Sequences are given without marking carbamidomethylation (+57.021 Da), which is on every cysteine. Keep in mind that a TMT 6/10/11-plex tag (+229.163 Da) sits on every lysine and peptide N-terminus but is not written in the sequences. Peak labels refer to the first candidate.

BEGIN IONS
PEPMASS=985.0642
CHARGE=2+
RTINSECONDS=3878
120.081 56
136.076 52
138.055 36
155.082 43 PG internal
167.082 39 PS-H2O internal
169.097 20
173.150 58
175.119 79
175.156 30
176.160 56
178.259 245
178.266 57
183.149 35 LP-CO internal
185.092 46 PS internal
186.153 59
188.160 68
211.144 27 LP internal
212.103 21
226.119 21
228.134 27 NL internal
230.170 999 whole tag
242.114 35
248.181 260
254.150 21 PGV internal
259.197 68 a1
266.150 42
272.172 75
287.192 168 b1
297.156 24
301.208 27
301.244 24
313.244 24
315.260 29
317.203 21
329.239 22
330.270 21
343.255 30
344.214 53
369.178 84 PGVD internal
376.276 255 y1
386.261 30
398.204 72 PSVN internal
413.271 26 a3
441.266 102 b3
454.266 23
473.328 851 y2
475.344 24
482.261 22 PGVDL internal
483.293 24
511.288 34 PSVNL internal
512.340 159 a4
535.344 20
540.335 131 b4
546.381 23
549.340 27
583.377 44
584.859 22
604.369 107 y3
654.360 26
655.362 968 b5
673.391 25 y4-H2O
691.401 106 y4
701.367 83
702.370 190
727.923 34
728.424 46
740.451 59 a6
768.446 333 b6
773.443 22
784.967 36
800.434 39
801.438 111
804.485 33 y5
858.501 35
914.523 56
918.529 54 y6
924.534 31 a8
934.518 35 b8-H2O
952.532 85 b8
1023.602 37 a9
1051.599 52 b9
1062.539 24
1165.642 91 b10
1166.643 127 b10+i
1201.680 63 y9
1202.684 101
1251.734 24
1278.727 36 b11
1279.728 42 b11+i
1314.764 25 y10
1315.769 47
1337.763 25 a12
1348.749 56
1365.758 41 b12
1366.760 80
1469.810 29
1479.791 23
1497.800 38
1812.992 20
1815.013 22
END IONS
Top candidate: GPGVDLPSVNLSMPK (99%)
Monoisotopic mass: 1968.1120 Da
Mass error: +0.9 ppm
Share of listed intensity explained: 66%
Bonds covered: 12 of 14
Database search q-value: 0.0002
Measured neutral mass: 1968.114 Da

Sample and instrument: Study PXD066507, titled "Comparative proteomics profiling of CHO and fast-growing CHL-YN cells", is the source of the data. Material from Cricetulus griseus was analysed. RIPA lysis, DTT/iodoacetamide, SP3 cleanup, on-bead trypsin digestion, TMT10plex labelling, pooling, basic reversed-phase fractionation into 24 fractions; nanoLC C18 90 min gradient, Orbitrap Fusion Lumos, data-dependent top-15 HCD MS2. Sample conditions: tmt channels: CHO-K1-IgG cells, CHL-YN-IgG cells, lung tissue (triplicates); fraction: 12. Enzyme used for proteolysis: trypsin. Fragment spectra were generated by HCD and measured on Orbitrap Fusion Lumos.